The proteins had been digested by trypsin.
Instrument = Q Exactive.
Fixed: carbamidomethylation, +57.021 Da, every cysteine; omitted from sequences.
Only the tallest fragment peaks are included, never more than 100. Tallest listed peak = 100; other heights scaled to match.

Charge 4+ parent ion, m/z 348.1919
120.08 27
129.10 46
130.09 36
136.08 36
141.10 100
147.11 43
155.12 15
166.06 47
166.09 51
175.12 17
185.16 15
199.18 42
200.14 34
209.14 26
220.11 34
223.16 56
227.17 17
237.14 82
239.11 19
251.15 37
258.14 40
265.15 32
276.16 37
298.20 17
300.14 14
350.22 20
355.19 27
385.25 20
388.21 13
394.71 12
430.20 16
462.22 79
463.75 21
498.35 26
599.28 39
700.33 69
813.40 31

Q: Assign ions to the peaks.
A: 147.11 -> y1; 276.16 -> y2; 462.22 -> y4; 599.28 -> y5; 300.14 -> y5^2; 700.33 -> y6; 813.40 -> y7; 463.75 -> y8^2; 355.19 -> y9^3; 388.21 -> y10^3; 129.10 -> y1-18; 130.09 -> y1-17; 258.14 -> y2-18; 200.14 -> a2; 350.22 -> int(LVH)

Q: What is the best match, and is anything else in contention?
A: NLVHIITHGEEK 99%

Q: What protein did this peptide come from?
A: Myosin regulatory light chain 2, ventricular/cardiac muscle isoform (Myl2, P08733), residues 154 to 165 (other genes whose proteins hold it: 1).

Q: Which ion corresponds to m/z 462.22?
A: The identity of the m/z 462.22 peak is y4: the last 4 residues (GEEK), charge 1+.

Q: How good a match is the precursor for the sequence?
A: Calc. m/z 348.1926, error -2.0 ppm.